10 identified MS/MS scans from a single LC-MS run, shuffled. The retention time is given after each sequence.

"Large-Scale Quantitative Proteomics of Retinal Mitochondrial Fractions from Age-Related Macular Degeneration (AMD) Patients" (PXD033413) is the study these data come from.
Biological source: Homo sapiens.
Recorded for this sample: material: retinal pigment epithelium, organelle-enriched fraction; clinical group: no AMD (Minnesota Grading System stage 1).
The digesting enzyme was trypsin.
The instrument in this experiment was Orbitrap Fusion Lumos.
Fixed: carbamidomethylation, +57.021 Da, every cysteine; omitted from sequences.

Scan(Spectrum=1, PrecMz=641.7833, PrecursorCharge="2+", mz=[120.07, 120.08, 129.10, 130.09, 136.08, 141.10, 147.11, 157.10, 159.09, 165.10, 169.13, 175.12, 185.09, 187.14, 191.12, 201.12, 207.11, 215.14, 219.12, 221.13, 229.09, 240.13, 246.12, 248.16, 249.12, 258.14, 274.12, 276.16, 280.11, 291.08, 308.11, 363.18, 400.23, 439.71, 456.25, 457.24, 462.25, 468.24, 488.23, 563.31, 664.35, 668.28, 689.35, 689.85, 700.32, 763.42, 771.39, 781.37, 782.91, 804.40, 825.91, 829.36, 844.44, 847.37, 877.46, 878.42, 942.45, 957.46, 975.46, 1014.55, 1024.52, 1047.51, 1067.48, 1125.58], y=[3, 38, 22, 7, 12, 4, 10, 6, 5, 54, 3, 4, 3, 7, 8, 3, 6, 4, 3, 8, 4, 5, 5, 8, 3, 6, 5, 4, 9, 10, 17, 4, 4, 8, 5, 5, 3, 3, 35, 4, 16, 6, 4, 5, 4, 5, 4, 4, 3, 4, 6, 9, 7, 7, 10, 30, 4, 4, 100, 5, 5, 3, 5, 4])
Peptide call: FCPPLCTMEK
Certainty: 99%
Ion assignments:
imm. F 120.08
y1-H2O 129.10
y1-NH3 130.09
y1 147.11
y2-H2O 258.14
y2 276.16
a2 280.11
b2 308.11
y7²⁺ 439.71
y8²⁺ 488.23
y5 668.28
internal PPLCTM 700.32
y6 781.37
y7 878.42
y8-H2O 957.46
y8 975.46
RT: 60.8 min

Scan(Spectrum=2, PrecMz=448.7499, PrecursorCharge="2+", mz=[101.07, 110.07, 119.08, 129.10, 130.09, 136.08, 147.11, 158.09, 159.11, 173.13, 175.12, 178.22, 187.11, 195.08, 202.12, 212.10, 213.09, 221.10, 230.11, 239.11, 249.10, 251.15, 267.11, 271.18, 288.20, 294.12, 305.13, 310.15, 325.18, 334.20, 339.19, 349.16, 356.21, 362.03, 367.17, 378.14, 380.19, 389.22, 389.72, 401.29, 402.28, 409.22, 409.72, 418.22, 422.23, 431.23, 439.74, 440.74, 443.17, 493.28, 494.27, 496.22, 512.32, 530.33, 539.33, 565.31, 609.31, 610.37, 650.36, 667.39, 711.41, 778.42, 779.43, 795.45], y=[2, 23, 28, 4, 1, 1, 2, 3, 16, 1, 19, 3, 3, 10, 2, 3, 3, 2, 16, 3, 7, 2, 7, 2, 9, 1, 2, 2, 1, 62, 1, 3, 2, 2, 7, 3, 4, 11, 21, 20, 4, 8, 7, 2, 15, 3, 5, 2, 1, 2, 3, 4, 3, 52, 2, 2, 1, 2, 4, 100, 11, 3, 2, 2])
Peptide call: TQHEILR
Certainty: 99%
Ion assignments:
imm. Q 101.07
imm. H 110.07
y1-NH3 158.09
y1 175.12
a2 202.12
b2-H2O 212.10
b2-NH3 213.09
b2 230.11
internal HE-CO 239.11
internal HE-H2O 249.10
internal HE 267.11
y2-NH3 271.18
y2 288.20
y5²⁺ 334.20
b3-H2O 349.16
b3 367.17
internal HEI 380.19
y6-H2O²⁺ 389.22
y6-NH3²⁺ 389.72
y3 401.29
parent-H2O²⁺ 439.74
internal HEIL 493.28
b4 496.22
y4-H2O 512.32
y4 530.33
y5-NH3 650.36
y5 667.39
y6-NH3 778.42
y6 795.45
RT: 23.8 min

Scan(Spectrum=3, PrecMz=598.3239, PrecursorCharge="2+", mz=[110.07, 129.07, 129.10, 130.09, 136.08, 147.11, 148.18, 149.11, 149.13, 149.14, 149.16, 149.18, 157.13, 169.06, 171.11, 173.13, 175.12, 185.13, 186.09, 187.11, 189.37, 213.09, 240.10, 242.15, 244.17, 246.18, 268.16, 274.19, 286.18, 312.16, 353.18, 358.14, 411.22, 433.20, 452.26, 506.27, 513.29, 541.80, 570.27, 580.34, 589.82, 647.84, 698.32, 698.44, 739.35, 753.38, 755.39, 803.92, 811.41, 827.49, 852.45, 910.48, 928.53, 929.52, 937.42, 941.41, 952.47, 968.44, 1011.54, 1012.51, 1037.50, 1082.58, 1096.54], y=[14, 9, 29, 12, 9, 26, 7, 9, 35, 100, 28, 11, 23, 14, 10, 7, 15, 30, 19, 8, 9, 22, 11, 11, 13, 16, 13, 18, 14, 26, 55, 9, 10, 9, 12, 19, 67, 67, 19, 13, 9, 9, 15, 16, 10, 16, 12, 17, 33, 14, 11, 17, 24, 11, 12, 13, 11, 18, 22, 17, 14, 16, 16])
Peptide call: IATVLQHEER
Certainty: 99%
Ion assignments:
imm. H 110.07
a2 157.13
y1 175.12
b2 185.13
b3-H2O 268.16
b3 286.18
y3 433.20
y8²⁺ 506.27
y4 570.27
parent-NH3²⁺ 589.82
y5 698.32
y6 811.41
y7 910.48
y8 1011.54
RT: 27.6 min

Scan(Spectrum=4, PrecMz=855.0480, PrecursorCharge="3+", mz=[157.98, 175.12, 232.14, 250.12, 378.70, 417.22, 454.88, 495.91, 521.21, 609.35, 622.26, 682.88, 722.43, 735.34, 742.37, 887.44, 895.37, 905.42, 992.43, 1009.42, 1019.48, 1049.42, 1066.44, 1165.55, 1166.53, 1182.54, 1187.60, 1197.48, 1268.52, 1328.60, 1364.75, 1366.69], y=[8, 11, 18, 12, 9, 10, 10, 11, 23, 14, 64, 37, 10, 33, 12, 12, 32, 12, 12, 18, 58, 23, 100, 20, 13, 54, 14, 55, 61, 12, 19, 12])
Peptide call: LGLGQASDYNYLAMGNCITCEGR
Certainty: 99%
Ion assignments:
y1 175.12
y2 232.14
y4 521.21
y5 622.26
y6 735.34
b8 742.37
y7 895.37
y8 1009.42
b10 1019.48
y9-NH3 1049.42
y9 1066.44
b11 1182.54
y10 1197.48
y11 1268.52
RT: 108.8 min

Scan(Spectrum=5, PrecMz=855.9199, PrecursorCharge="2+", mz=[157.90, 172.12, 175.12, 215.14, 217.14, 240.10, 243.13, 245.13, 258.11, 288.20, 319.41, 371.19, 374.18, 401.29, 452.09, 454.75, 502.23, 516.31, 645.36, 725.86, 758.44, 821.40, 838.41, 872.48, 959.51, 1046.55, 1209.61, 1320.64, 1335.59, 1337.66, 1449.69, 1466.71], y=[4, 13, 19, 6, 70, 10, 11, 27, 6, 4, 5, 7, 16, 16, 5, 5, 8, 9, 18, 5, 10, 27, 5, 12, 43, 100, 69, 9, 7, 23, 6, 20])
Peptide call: MLEQYSSNLEDLIR
Certainty: 99%
Ion assignments:
y1 175.12
internal LE-CO 215.14
a2 217.14
internal EQ-H2O 240.10
internal LE 243.13
b2 245.13
internal EQ 258.11
y2 288.20
internal LEQ 371.19
b3 374.18
y3 401.29
b4 502.23
y4 516.31
y5 645.36
y6 758.44
y7 872.48
y8 959.51
y9 1046.55
y10 1209.61
y11-NH3 1320.64
y11 1337.66
y12-NH3 1449.69
y12 1466.71
RT: 110.5 min

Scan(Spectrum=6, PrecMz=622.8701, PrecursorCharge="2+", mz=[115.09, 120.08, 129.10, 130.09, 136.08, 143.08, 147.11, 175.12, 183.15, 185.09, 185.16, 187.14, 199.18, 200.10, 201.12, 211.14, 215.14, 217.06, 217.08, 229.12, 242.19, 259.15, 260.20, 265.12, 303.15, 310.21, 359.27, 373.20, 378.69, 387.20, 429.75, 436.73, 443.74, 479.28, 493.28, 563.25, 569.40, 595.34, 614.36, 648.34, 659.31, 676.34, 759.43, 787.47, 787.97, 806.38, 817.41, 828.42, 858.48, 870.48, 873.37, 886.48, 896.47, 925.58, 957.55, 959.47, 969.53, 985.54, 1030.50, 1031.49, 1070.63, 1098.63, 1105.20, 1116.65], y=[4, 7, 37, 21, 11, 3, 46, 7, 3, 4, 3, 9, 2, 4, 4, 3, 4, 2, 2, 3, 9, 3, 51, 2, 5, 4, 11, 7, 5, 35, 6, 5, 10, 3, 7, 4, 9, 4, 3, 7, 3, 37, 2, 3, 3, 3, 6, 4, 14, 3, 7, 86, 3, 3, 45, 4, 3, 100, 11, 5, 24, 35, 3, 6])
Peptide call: YRENLPLVLK
Certainty: 99%
Ion assignments:
y1-H2O 129.10
y1-NH3 130.09
imm. Y 136.08
y1 147.11
internal LP-CO 183.15
internal LP 211.14
y2-H2O 242.19
y2 260.20
b2-NH3 303.15
internal PLV 310.21
y3 359.27
b6-NH3²⁺ 378.69
b6²⁺ 387.20
b7²⁺ 443.74
b8²⁺ 493.28
b4 563.25
y5 569.40
parent-NH3²⁺ 614.36
a5 648.34
b5-NH3 659.31
b5 676.34
a7 858.48
b7 886.48
y8 925.58
a8 957.55
b8 985.54
a9 1070.63
b9 1098.63
RT: 60.7 min

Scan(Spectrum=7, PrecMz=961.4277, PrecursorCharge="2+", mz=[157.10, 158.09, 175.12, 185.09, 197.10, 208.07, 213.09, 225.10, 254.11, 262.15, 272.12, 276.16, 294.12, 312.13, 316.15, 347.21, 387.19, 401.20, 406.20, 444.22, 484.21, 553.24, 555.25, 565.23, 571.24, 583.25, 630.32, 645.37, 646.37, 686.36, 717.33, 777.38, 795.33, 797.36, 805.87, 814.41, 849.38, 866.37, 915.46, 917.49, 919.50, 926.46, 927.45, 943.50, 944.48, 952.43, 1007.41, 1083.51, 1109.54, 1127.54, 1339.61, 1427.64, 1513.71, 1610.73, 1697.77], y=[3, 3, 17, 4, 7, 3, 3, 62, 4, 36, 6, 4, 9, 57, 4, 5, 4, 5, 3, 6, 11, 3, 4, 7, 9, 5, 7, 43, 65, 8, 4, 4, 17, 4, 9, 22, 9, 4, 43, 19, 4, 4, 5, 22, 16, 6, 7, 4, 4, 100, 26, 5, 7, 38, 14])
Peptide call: SHSPSSPDPDTPSPVGDSR
Certainty: 99%
Ion assignments:
internal VG 157.10
y1-NH3 158.09
y1 175.12
internal SP 185.09
a2 197.10
internal PD 213.09
b2 225.10
internal SPS-H2O 254.11
y2 262.15
internal SPS 272.12
b3-H2O 294.12
b3 312.13
internal PSSPD 484.21
b6-H2O 565.23
b6 583.25
y6 630.32
b8 795.33
y16-NH3²⁺ 797.36
y16²⁺ 805.87
y8 814.41
y17²⁺ 849.38
y9 915.46
parent-H2O²⁺ 952.43
b10 1007.41
y11 1127.54
y13 1339.61
y16 1610.73
y17 1697.77
RT: 26.2 min

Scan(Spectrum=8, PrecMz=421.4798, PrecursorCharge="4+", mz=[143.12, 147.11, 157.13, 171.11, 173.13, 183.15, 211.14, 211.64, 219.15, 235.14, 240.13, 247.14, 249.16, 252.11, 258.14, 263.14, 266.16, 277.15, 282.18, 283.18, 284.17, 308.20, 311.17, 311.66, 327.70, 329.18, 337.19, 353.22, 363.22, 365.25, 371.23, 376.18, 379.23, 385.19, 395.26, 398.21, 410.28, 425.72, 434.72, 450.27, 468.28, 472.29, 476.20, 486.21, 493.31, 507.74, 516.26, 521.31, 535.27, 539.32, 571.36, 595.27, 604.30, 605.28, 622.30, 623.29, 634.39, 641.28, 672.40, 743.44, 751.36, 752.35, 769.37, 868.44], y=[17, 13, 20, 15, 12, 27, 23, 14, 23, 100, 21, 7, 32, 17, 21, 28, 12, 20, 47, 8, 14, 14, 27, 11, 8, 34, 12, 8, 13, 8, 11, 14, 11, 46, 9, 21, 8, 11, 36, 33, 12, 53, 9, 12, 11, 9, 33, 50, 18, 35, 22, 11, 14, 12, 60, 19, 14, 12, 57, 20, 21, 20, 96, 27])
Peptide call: EKPLALYVFSHNHK
Certainty: 99%
Ion assignments:
y1 147.11
internal PL-CO 183.15
internal PL 211.14
internal VF-CO 219.15
internal YV-CO 235.14
b2-H2O 240.13
internal VF 247.14
internal LY-CO 249.16
internal HN 252.11
b2 258.14
internal YV 263.14
y2-H2O 266.16
internal LY 277.15
internal PLA 282.18
y2 284.17
y5²⁺ 311.66
b3-H2O 337.19
y6-H2O²⁺ 376.18
y6²⁺ 385.19
internal PLAL 395.26
y3 398.21
internal KPLA 410.28
y7-H2O²⁺ 425.72
y7²⁺ 434.72
b4-H2O 450.27
b4 468.28
internal SHNH 476.20
internal FSHN 486.21
y8-NH3²⁺ 507.74
y8²⁺ 516.26
b5-H2O 521.31
y4 535.27
b5 539.32
y5-H2O 604.30
y5-NH3 605.28
y5 622.30
b6-H2O 634.39
y6-H2O 751.36
y6-NH3 752.35
y6 769.37
y7 868.44
RT: 43.8 min

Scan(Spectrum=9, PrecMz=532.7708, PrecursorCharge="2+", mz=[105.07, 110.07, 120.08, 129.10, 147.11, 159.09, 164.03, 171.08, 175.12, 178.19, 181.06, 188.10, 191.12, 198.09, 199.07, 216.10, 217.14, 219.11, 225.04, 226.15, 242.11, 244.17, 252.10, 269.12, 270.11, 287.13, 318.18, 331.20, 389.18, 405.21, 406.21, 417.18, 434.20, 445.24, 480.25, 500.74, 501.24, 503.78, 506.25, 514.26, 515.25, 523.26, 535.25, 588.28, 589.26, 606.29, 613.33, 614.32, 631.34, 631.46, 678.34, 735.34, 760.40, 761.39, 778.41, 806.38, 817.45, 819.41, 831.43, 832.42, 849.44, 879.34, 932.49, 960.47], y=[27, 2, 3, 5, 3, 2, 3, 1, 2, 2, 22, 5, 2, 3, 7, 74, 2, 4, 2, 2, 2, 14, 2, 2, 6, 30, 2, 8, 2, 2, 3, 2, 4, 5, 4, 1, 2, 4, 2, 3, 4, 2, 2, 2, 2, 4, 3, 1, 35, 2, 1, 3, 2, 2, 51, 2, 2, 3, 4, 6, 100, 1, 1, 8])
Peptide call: SQAFVSNSPK
Certainty: 99%
Ion assignments:
imm. F 120.08
y1-H2O 129.10
y1 147.11
a2 188.10
internal AF-CO 191.12
b2-H2O 198.09
b2-NH3 199.07
b2 216.10
internal AF 219.11
y2-H2O 226.15
y2 244.17
b3-H2O 269.12
b3-NH3 270.11
b3 287.13
internal AFV 318.18
y3 331.20
internal AFVS 405.21
a4 406.21
b4-NH3 417.18
b4 434.20
y4 445.24
y9-H2O²⁺ 480.25
y5-H2O 514.26
y6-H2O 613.33
y6-NH3 614.32
y6 631.34
y7-H2O 760.40
y7-NH3 761.39
y7 778.41
y8-H2O 831.43
y8-NH3 832.42
y8 849.44
y9-NH3 960.47
RT: 25.4 min

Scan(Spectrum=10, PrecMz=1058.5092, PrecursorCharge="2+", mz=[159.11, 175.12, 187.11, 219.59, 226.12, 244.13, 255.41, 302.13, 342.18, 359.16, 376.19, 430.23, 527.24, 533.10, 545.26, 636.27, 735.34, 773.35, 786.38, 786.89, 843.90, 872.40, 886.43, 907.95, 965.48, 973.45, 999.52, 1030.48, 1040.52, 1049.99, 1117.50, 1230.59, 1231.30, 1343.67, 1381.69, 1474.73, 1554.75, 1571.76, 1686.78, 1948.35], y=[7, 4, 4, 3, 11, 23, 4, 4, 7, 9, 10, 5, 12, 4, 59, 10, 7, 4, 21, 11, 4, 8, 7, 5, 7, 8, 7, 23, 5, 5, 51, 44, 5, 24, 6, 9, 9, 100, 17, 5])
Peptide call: SVDKDPMLLSGTHVMEGSGR
Certainty: 99%
Ion assignments:
a2 159.11
y1 175.12
b2 187.11
internal DK 244.13
b3 302.13
internal PML 342.18
internal DKD 359.16
y4 376.19
b4 430.23
b5-H2O 527.24
b5 545.26
y6 636.27
y7 735.34
b7 773.35
y15²⁺ 786.38
y16²⁺ 843.90
y8 872.40
b8 886.43
y17²⁺ 907.95
y9 973.45
b9 999.52
y10 1030.48
parent-NH3²⁺ 1049.99
y11 1117.50
y12 1230.59
y13 1343.67
b13 1381.69
y14 1474.73
y15-NH3 1554.75
y15 1571.76
y16 1686.78
RT: 53.5 min